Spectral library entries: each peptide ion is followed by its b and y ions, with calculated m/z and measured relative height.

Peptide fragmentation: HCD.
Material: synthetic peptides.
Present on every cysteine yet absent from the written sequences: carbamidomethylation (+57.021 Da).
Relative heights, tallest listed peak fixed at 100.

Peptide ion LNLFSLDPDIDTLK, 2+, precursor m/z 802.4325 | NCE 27
mass=1490.774, height=1 (y13)
mass=1376.731, height=15 (y12)
mass=1344.668, height=1 (b12)
mass=1263.647, height=57 (y11)
mass=1128.594, height=1 (b10)
mass=1116.578, height=88 (y10)
mass=1029.546, height=33 (y9)
mass=1015.509, height=1 (b9)
mass=916.462, height=51 (y8)
mass=803.430, height=6 (b7)
mass=801.435, height=89 (y7)
mass=745.891, height=1 (y13(2+))
mass=704.383, height=2 (y6)
mass=688.869, height=4 (y12(2+))
mass=688.403, height=4 (b6)
mass=632.327, height=3 (y11(2+))
mass=589.356, height=9 (y5)
mass=575.319, height=5 (b5)
mass=558.793, height=1 (y10(2+))
mass=488.287, height=8 (b4)
mass=476.271, height=9 (y4)
mass=458.735, height=1 (y8(2+))
mass=361.245, height=6 (y3)
mass=341.218, height=61 (b3)
mass=260.197, height=2 (y2)
mass=228.134, height=100 (b2)
mass=147.113, height=2 (y1)

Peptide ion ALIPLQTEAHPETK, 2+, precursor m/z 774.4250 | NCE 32
mass=1250.638, height=92 (y11)
mass=1153.585, height=14 (y10)
mass=1040.501, height=24 (y9)
mass=912.442, height=34 (y8)
mass=811.394, height=14 (y7)
mass=682.364, height=28 (y12(2+))
mass=682.352, height=28 (y6)
mass=625.822, height=100 (y11(2+))
mass=611.315, height=15 (y5)
mass=577.296, height=7 (y10(2+))
mass=474.256, height=40 (y4)
mass=298.213, height=5 (b3)
mass=248.160, height=14 (y2)
mass=185.128, height=50 (b2)
mass=147.113, height=12 (y1)

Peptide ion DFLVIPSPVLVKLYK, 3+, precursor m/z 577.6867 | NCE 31
mass=1143.714, height=36 (y10)
mass=1046.661, height=10 (y9)
mass=968.545, height=1 (b9)
mass=959.629, height=32 (y8)
mass=862.576, height=4 (y7)
mass=763.508, height=11 (y6)
mass=734.979, height=3 (y13(2+))
mass=650.424, height=5 (y5)
mass=628.902, height=38 (y11(2+))
mass=572.360, height=100 (y10(2+))
mass=551.355, height=5 (y4)
mass=523.834, height=15 (y9(2+))
mass=480.318, height=55 (y8(2+))
mass=475.255, height=14 (b4)
mass=423.260, height=3 (y3)
mass=382.257, height=1 (y6(2+))
mass=376.187, height=48 (b3)
mass=310.176, height=3 (y2)
mass=263.103, height=73 (b2)
mass=147.113, height=8 (y1)

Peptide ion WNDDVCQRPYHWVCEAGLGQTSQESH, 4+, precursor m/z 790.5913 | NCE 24
mass=1471.617, height=3 (b11)
mass=1403.586, height=3 (y13)
mass=1287.058, height=5 (b21(2+))
mass=1236.534, height=13 (b20(2+))
mass=1172.505, height=24 (b19(2+))
mass=1143.994, height=43 (b18(2+))
mass=1087.452, height=100 (b17(2+))
mass=1058.941, height=16 (b16(2+))
mass=1043.475, height=16 (y10)
mass=1043.458, height=16 (y18(2+))
mass=1023.423, height=11 (b15(2+))
mass=994.931, height=4 (y17(2+))
mass=991.759, height=11 (y25(3+))
mass=958.901, height=6 (b14(2+))
mass=953.745, height=6 (y24(3+))
mass=878.886, height=11 (b13(2+))
mass=873.370, height=82 (y8)
mass=858.374, height=12 (b21(3+))
mass=844.038, height=4 (y21(3+))
mass=829.352, height=4 (b12(2+))
mass=816.348, height=23 (y7)
mass=782.006, height=7 (b19(3+))
mass=762.998, height=5 (b18(3+))
mass=736.312, height=6 (b11(2+))
mass=725.304, height=32 (b17(3+))
mass=706.297, height=13 (b16(3+))
mass=688.290, height=87 (y6)
mass=682.618, height=6 (b15(3+))
mass=587.242, height=61 (y5)
mass=557.760, height=4 (y11(2+))
mass=500.210, height=12 (y4)
mass=437.188, height=10 (y8(2+))
mass=408.678, height=10 (y7(2+))
mass=372.151, height=14 (y3)
mass=344.648, height=7 (y6(2+))
mass=301.130, height=6 (b2)
mass=294.125, height=4 (y5(2+))
mass=243.109, height=14 (y2)
mass=156.077, height=12 (y1)

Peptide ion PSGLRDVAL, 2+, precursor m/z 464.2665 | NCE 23
mass=830.473, height=59 (y8)
mass=796.431, height=36 (b8)
mass=743.441, height=39 (y7)
mass=725.394, height=22 (b7)
mass=686.420, height=2 (y6)
mass=626.326, height=6 (b6)
mass=573.336, height=5 (y5)
mass=511.299, height=2 (b5)
mass=417.234, height=1 (y4)
mass=415.740, height=1 (y8(2+))
mass=398.719, height=100 (b8(2+))
mass=363.201, height=32 (b7(2+))
mass=355.198, height=3 (b4)
mass=313.666, height=11 (b6(2+))
mass=302.207, height=2 (y3)
mass=256.153, height=1 (b5(2+))
mass=242.114, height=2 (b3)
mass=203.139, height=20 (y2)
mass=185.092, height=20 (b2)
mass=132.102, height=26 (y1)

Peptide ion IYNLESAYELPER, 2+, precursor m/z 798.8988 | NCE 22
mass=1483.706, height=3 (y12)
mass=1320.643, height=47 (y11)
mass=1206.600, height=28 (y10)
mass=1196.583, height=22 (b10)
mass=1093.516, height=86 (y9)
mass=1083.499, height=19 (b9)
mass=964.473, height=100 (y8)
mass=954.457, height=8 (b8)
mass=877.441, height=35 (y7)
mass=806.404, height=57 (y6)
mass=791.393, height=12 (b7)
mass=742.357, height=12 (y12(2+))
mass=720.356, height=8 (b6)
mass=660.825, height=11 (y11(2+))
mass=643.341, height=30 (y5)
mass=633.324, height=25 (b5)
mass=603.804, height=1 (y10(2+))
mass=514.298, height=38 (y4)
mass=504.282, height=23 (b4)
mass=401.214, height=88 (y3)
mass=391.198, height=56 (b3)
mass=304.162, height=1 (y2)
mass=277.155, height=25 (b2)
mass=175.119, height=4 (y1)

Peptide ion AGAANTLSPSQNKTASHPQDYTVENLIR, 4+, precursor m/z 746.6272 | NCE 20
mass=1193.093, height=1 (y21(2+))
mass=1149.577, height=2 (y20(2+))
mass=1122.579, height=1 (y9)
mass=1007.552, height=1 (y8)
mass=993.506, height=1 (y17(2+))
mass=971.488, height=3 (y27(3+))
mass=952.481, height=5 (y26(3+))
mass=928.802, height=29 (y25(3+))
mass=905.123, height=73 (y24(3+))
mass=872.437, height=4 (y15(2+))
mass=867.432, height=69 (b18(2+))
mass=867.109, height=42 (y23(3+))
mass=844.489, height=1 (y7)
mass=833.426, height=68 (y22(3+))
mass=823.726, height=1 (b24(3+))
mass=821.913, height=1 (y14(2+))
mass=818.906, height=6 (b17(2+))
mass=795.731, height=68 (y21(3+))
mass=786.394, height=1 (y13(2+))
mass=766.721, height=26 (y20(3+))
mass=742.878, height=100 (y12(2+))
mass=734.370, height=2 (y19(3+))
mass=705.359, height=1 (y18(3+))
mass=686.347, height=3 (b8)
mass=674.349, height=22 (y11(2+))
mass=659.652, height=1 (b20(3+))
mass=644.373, height=2 (y5)
mass=624.659, height=1 (y16(3+))
mass=599.315, height=4 (b7)
mass=515.330, height=2 (y4)
mass=486.231, height=8 (b6)
mass=385.183, height=8 (b5)
mass=372.224, height=1 (y6(2+))
mass=288.203, height=1 (y2)
mass=271.140, height=22 (b4)
mass=200.103, height=25 (b3)
mass=175.119, height=1 (y1)
mass=129.066, height=6 (b2)

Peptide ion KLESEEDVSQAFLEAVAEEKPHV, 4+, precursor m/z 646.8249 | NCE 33
mass=1368.716, height=2 (y12)
mass=1221.647, height=6 (y11)
mass=1216.569, height=3 (b11)
mass=1145.532, height=2 (b10)
mass=1108.563, height=16 (y10)
mass=1017.474, height=7 (b9)
mass=979.521, height=21 (y9)
mass=930.441, height=34 (b8)
mass=908.484, height=23 (y8)
mass=831.373, height=100 (b7)
mass=827.925, height=19 (y15(2+))
mass=809.415, height=59 (y7)
mass=803.386, height=2 (b14(2+))
mass=784.409, height=12 (y14(2+))
mass=738.378, height=21 (y6)
mass=720.380, height=45 (y13(2+))
mass=716.346, height=18 (b6)
mass=684.862, height=34 (y12(2+))
mass=682.322, height=2 (b12(2+))
mass=611.327, height=31 (y11(2+))
mass=609.336, height=14 (y5)
mass=608.788, height=7 (b11(2+))
mass=587.304, height=13 (b5)
mass=585.309, height=2 (y16(3+))
mass=554.785, height=26 (y10(2+))
mass=523.275, height=3 (y14(3+))
mass=509.240, height=12 (b9(2+))
mass=490.264, height=14 (y9(2+))
mass=480.293, height=13 (y4)
mass=465.724, height=8 (b8(2+))
mass=458.261, height=5 (b4)
mass=456.910, height=2 (y12(3+))
mass=454.745, height=6 (y8(2+))
mass=416.190, height=9 (b7(2+))
mass=405.211, height=14 (y7(2+))
mass=371.229, height=20 (b3)
mass=358.677, height=2 (b6(2+))
mass=352.198, height=43 (y3)
mass=255.145, height=9 (y2)
mass=242.186, height=5 (b2)
mass=118.086, height=23 (y1)

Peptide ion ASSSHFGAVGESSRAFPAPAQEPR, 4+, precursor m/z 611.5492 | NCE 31
mass=987.495, height=3 (y19(2+))
mass=873.913, height=64 (b18(2+))
mass=844.395, height=9 (b9)
mass=838.395, height=12 (b17(2+))
mass=800.397, height=26 (y15(2+))
mass=791.384, height=7 (y23(3+))
mass=789.868, height=82 (b16(2+))
mass=771.887, height=4 (y14(2+))
mass=768.400, height=6 (y7)
mass=762.373, height=5 (y22(3+))
mass=745.326, height=16 (b8)
mass=733.363, height=6 (y21(3+))
mass=716.334, height=43 (b15(2+))
mass=707.365, height=12 (y13(2+))
mass=704.352, height=3 (y20(3+))
mass=697.363, height=100 (y6)
mass=680.816, height=3 (b14(2+))
mass=674.289, height=3 (b7)
mass=663.849, height=7 (y12(2+))
mass=617.268, height=7 (b6)
mass=600.310, height=43 (y5)
mass=590.636, height=3 (y17(3+))
mass=529.273, height=34 (y4)
mass=506.764, height=3 (y9(2+))
mass=477.892, height=5 (b15(3+))
mass=470.199, height=6 (b5)
mass=454.213, height=2 (b14(3+))
mass=433.230, height=2 (y8(2+))
mass=401.214, height=6 (y3)
mass=373.167, height=2 (b8(2+))
mass=349.185, height=86 (y6(2+))
mass=272.172, height=31 (y2)
mass=175.119, height=8 (y1)
mass=159.076, height=4 (b2)

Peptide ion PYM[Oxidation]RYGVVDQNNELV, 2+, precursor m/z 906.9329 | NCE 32
mass=1582.695, height=9 (b13)
mass=1453.653, height=8 (b12)
mass=1405.707, height=4 (y12)
mass=1339.610, height=22 (b11)
mass=1225.567, height=31 (b10)
mass=1097.508, height=69 (b9)
mass=982.482, height=100 (b8)
mass=883.413, height=60 (b7)
mass=848.393, height=7 (b14(2+))
mass=791.851, height=76 (b13(2+))
mass=784.345, height=17 (b6)
mass=727.330, height=86 (b12(2+))
mass=727.323, height=86 (b5)
mass=670.309, height=46 (b11(2+))
mass=613.287, height=32 (b10(2+))
mass=564.260, height=23 (b4)
mass=549.258, height=37 (b9(2+))
mass=491.744, height=8 (b8(2+))
mass=442.210, height=8 (b7(2+))
mass=408.159, height=11 (b3)
mass=261.123, height=24 (b2)
mass=231.170, height=26 (y2)
mass=118.086, height=11 (y1)

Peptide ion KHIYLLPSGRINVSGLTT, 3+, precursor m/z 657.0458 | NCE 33
mass=1201.654, height=5 (y12)
mass=925.536, height=9 (b17(2+))
mass=875.012, height=37 (b16(2+))
mass=852.488, height=5 (y16(2+))
mass=818.470, height=79 (b15(2+))
mass=795.946, height=2 (y15(2+))
mass=789.959, height=7 (b14(2+))
mass=768.477, height=43 (b6)
mass=746.443, height=11 (b13(2+))
mass=696.909, height=13 (b12(2+))
mass=655.393, height=36 (b5)
mass=639.888, height=3 (b11(2+))
mass=542.309, height=20 (b4)
mass=478.251, height=1 (y5)
mass=384.742, height=8 (b6(2+))
mass=379.245, height=57 (b3)
mass=328.200, height=3 (b5(2+))
mass=266.161, height=51 (b2)
mass=221.113, height=100 (y2)
mass=120.066, height=97 (y1)

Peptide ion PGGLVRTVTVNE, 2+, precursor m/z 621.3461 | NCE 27
mass=1144.632, height=17 (y11)
mass=1094.632, height=15 (b11)
mass=1087.611, height=10 (y10)
mass=1030.589, height=2 (y9)
mass=980.589, height=100 (b10)
mass=917.505, height=14 (y8)
mass=881.520, height=42 (b9)
mass=818.437, height=11 (y7)
mass=780.473, height=35 (b8)
mass=681.404, height=5 (b7)
mass=580.357, height=6 (b6)
mass=561.288, height=1 (y5)
mass=547.819, height=57 (b11(2+))
mass=490.798, height=25 (b10(2+))
mass=462.219, height=8 (y4)
mass=441.264, height=43 (b9(2+))
mass=424.255, height=7 (b5)
mass=390.740, height=10 (b8(2+))
mass=361.172, height=10 (y3)
mass=341.206, height=1 (b7(2+))
mass=325.187, height=13 (b4)
mass=262.103, height=88 (y2)
mass=212.103, height=9 (b3)
mass=155.081, height=9 (b2)
mass=148.060, height=16 (y1)

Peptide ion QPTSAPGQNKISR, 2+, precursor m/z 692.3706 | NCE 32
mass=1158.623, height=21 (y11)
mass=1057.575, height=6 (y10)
mass=970.543, height=7 (y9)
mass=899.506, height=100 (y8)
mass=802.453, height=6 (y7)
mass=628.341, height=7 (y12(2+))
mass=617.373, height=7 (y5)
mass=579.815, height=4 (y11(2+))
mass=529.291, height=3 (y10(2+))
mass=503.330, height=4 (y4)
mass=485.775, height=7 (y9(2+))
mass=450.257, height=41 (y8(2+))
mass=375.235, height=4 (y3)
mass=262.151, height=6 (y2)
mass=175.119, height=3 (y1)